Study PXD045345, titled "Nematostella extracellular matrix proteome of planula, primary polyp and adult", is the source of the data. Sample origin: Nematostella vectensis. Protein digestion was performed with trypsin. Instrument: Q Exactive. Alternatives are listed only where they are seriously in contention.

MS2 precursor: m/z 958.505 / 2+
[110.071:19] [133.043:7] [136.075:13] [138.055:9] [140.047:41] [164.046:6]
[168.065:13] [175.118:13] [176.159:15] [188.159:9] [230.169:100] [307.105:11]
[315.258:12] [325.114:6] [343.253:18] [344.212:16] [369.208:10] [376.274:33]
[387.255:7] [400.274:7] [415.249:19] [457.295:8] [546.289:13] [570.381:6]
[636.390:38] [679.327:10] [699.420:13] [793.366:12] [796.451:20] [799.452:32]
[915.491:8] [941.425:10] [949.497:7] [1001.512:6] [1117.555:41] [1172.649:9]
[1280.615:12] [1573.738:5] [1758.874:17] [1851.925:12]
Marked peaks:
* 230.169 = tag ion
* 1117.555 = b9
* 636.390 = y3
* 376.274 = y1
* 799.452 = y4
* 343.253 = b1
* 699.420 = b5
* 136.075 = immonium Y
* 315.258 = a1
* 1280.615 = b10
* 915.491 = b7
* 457.295 = b3
* 949.497 = precursor-H2O 2+
* 400.274 = b2
* 570.381 = b4
* 1001.512 = y6
* 1573.738 = y12
Leading candidate: (tmt)-LGGLESESDYPYK(tmt) (prob. 0.99)
Modified residues: a TMT 6/10/11-plex tag on the N-terminus and a TMT 6/10/11-plex tag on K13; Formula: C81[13C]8H136N16[15N]2O28; Calculated mass: 1914.9981 Da; Bond coverage: 9 of 12; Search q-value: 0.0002; From protein: Peptidase C1A papain C-terminal domain-containing protein (NEMVEDRAFT_v1g204928, A7S0K3); Protein's organism: Nematostella vectensis; Neutral mass: 1914.995 Da